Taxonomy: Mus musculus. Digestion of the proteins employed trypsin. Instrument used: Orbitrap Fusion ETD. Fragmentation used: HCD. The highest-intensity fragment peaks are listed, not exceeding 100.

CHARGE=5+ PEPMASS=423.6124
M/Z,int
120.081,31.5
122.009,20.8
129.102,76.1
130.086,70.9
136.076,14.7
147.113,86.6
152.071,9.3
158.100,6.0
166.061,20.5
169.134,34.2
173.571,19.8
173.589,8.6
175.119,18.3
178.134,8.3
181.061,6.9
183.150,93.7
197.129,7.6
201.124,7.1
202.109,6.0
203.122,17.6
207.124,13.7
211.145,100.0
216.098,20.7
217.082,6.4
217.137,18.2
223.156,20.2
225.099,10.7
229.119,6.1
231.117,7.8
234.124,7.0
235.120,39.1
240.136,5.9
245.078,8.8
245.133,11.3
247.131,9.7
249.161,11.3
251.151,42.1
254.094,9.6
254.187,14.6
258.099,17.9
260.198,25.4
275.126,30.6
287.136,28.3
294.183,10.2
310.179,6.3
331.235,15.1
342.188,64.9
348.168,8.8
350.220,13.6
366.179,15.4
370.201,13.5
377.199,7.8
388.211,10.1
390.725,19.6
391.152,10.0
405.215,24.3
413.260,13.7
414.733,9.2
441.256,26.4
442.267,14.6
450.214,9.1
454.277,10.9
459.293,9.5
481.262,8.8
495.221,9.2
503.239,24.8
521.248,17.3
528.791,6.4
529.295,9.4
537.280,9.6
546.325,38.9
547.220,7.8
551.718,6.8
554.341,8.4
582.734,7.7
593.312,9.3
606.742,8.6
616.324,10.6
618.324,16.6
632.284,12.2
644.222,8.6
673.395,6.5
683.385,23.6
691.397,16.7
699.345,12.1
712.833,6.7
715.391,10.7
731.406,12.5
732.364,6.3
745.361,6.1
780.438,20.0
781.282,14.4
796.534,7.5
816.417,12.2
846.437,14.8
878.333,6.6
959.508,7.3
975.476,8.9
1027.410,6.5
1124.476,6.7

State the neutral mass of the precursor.
The calculation (m/z − 1.00728) × 5 returns 2113.026 Da.

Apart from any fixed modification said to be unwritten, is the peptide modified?
Yes. To report: methylthio (MMTS) blocking on C11.

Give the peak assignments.
129.102 = y1-H2O, 130.086 = y1-NH3, 147.113 = y1, 183.150 = a2, 211.145 = b2, 260.198 = y2, 287.136 = internal SQA, 331.235 = y3, 342.188 = b3, 350.220 = internal VIH, 366.179 = internal HLD, 388.211 = internal IHH, 390.725 = y7++, 413.260 = a4, 414.733 = b7++, 441.256 = b4, 442.267 = y4-NH3, 450.214 = internal PHSQ, 459.293 = y4, 481.262 = internal MVIH, 495.221 = internal HLDE, 503.239 = internal HHLD, 521.248 = internal PHSQA, 528.791 = b9++, 529.295 = y5-NH3, 546.325 = y5, 554.341 = b5, 593.312 = b10++, 673.395 = b6-H2O, 683.385 = y6, 691.397 = b6, 780.438 = y7, 975.476 = b17-H2O++

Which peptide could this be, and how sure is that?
{"PLMVIHHLDEC(mmts)PHSQALK": "99%"}

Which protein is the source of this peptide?
Anterior gradient protein 2 homolog (Agr2, O88312), residues 71 to 88.